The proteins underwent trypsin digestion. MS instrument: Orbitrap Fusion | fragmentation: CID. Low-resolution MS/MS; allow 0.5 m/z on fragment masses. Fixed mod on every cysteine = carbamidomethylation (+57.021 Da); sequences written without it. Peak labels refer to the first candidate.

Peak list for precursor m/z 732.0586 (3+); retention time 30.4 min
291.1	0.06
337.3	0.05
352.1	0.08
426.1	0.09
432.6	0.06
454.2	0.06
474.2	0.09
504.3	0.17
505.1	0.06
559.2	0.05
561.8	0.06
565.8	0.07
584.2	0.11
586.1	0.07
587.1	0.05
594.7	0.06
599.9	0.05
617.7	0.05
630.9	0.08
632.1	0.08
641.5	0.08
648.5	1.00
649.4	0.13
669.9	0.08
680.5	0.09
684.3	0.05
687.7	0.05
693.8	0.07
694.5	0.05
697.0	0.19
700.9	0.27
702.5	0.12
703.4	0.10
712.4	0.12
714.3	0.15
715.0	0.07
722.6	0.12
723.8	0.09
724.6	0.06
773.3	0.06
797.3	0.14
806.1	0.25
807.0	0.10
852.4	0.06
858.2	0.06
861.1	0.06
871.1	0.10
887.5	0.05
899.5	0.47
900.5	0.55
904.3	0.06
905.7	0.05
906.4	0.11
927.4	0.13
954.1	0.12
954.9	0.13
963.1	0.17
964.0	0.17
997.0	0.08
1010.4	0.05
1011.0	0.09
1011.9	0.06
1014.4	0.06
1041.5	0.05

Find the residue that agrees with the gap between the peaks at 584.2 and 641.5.
Observed difference: 57.3. Matching residue: glycine (G). Residue mass: 57.0.

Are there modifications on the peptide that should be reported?
Nope.

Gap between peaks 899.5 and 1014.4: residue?
The spacing comes out at 114.9. That corresponds to aspartate (D), residue mass 115.0.

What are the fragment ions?
y4 474.2; y8 899.5; y9 1014.4; y12²⁺ 669.9; y15²⁺ 806.1; y17²⁺ 906.4; y18²⁺ 963.1; b5 584.2; b6 641.5; b9 927.4; b12²⁺ 648.5; b13²⁺ 697.0; b16²⁺ 861.1; b19²⁺ 1011.0; b18²⁺ or y18-H2O²⁺ 954.1

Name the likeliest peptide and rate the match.
LRNAEGQSAPRDPQAESVIR [very strong, 99%]

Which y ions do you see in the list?
y4, y8, y9, y12, y15, y17 and y18.

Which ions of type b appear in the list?
b5, b6, b9, b12, b13, b16 and b19.

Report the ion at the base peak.
The peak at m/z 648.5 belongs to b12²⁺, i.e. the first 12 residues (LRNAEGQSAPRD), charge 2+.